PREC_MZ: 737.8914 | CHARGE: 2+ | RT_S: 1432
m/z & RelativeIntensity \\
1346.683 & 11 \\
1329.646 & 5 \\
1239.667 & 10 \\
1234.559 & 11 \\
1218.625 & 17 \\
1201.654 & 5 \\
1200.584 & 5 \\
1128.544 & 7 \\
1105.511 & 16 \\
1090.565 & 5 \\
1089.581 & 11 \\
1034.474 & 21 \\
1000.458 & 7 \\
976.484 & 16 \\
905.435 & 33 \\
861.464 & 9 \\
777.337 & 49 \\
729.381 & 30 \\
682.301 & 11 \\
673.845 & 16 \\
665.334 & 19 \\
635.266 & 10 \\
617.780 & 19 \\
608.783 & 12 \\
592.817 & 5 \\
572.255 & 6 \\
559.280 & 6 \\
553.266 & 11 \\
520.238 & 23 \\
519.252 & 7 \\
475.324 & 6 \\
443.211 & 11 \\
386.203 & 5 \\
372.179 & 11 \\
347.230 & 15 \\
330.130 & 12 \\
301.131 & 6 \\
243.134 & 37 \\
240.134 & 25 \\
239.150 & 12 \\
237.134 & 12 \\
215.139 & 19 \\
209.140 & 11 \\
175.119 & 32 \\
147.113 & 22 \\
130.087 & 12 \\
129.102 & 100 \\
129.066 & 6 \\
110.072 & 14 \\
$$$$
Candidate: KQELDEQEKSLK [0.99]
Calculated mass: 1473.7675 Da | Error: +0.5 ppm | Bonds covered: 9 of 11 | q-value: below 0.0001 | Source protein: Structural maintenance of chromosomes flexible hinge domain-containing protein 1 (Smchd1, Q6P5D8) | Protein positions: 1943-1954 | Organism: Mus musculus | Neutral mass: 1473.768 Da | Residues the ladder does not order: Q7-E8, S10-L11
Annotated peaks: y1-H2O (129.10), y1-NH3 (130.09), y1 (147.11), b2-H2O (239.15), b2-NH3 (240.13), y3 (347.23), b6²⁺ (372.18), b3 (386.20), y4 (475.32), y11-NH3²⁺ (665.33), y11²⁺ (673.85), precursor-NH3²⁺ (729.38), y7 (861.46), y8 (976.48), b8 (1000.46), y9 (1089.58), b9 (1128.54), y10 (1218.63), y11-NH3 (1329.65), y11 (1346.68)
Further peaks fit a co-eluting peptide: LEEAEKAADESER, 2+, precursor 738.84. Ions: y1 (175.12), b2 (243.13), b4 (443.21), y4 (520.24), b5 (572.26), y5 (635.27), y7 (777.34), y8 (905.44), y9 (1034.47), y10 (1105.51), y11 (1234.56)

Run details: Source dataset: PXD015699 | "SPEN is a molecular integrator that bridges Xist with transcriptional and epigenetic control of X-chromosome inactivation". The material is from Mus musculus. The sample: material: nuclear extract; extract: GFP-trap immunoprecipitate. Proteolysis: trypsin. Setup: Q Exactive HF-X, HCD.